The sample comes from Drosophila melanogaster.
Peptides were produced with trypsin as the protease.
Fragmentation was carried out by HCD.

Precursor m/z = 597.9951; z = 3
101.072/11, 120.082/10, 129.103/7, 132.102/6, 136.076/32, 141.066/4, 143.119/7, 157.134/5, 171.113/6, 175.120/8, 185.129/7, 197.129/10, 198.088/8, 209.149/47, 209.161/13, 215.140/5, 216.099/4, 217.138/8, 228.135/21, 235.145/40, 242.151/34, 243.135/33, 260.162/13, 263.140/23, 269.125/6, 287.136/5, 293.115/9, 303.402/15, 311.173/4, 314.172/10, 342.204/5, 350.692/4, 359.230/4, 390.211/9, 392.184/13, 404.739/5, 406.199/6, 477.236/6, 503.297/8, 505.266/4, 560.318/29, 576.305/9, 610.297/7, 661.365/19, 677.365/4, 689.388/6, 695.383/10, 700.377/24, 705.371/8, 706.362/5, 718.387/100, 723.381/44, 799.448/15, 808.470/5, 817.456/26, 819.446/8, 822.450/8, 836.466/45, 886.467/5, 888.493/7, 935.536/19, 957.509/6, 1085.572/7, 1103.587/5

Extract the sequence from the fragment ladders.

Charge 3+ and m/z 597.9951 put the neutral mass of the precursor at 1790.963 Da.

Start at 19.018 (water plus a proton) and follow the y series from the C-terminus:
y1 175.120: +156.102 = R
y3 390.211: +215.091 = perhaps N + T, or Q + S (order unknown)
y4 503.297: +113.086 = L/I
y5 560.318: +57.021 = G
y6 661.365: +101.047 = T
y7 718.387: +57.022 = G
y8 817.456: +99.069 = V
y9 888.493: +71.037 = A
y ion 1103.587: +215.094 = perhaps N + T, or Q + S (order unknown)
Interval from the last y ion to the full peptide (MH+): 688.38 = an unread stretch

b ions read from the N-terminal end; the starting point is a proton (1.007):
b2 263.140: +262.133 = perhaps V + Y (order unknown)
b3 392.184: +129.044 = E
b4 505.266: +113.082 = L/I
b5 576.305: +71.039 = A
b6 689.388: +113.083 = L/I

Together the steps give [262.133 Da]ELAL[215.094 Da]AVGTGL[215.091 Da]R, with each open stretch written as its mass. Read L as L or I.

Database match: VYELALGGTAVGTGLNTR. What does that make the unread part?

262.133: VY, 262.132 by calculation
215.094: GGT, 215.091 by calculation
215.091: NT, 215.091 by calculation
Whole peptide: calculated 1790.953 Da, measured 1790.963.

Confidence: very strong, 99%
Ions assigned:
- y1, 175.120
- y3, 390.211
- y4, 503.297
- y5, 560.318
- y6, 661.365
- y7, 718.387
- y8, 817.456
- y9, 888.493
- y12, 1103.587
- b2, 263.140
- b3, 392.184
- b4, 505.266
- b5, 576.305
- b6, 689.388
- y7-H2O, 700.377
- y7-H2O(2+), 350.692
- y8-H2O, 799.448
- y12-H2O, 1085.572
- b9-H2O, 886.467
- b10-H2O, 957.509
- a2, 235.145
- internal LG-CO, 143.119
- internal LA-CO, 157.134
- internal LG, 171.113
- internal LA, 185.129
- internal NT-H2O, 198.088
- internal EL-CO, 215.140
- internal NT, 216.099
- internal LN, 228.135
- internal ALG, 242.151
- internal EL, 243.135
- internal GGTA, 287.136
- internal YE, 293.115
- internal ELA, 314.172
- internal YEL, 406.199
- internal YELA, 477.236
- immonium Y, 136.076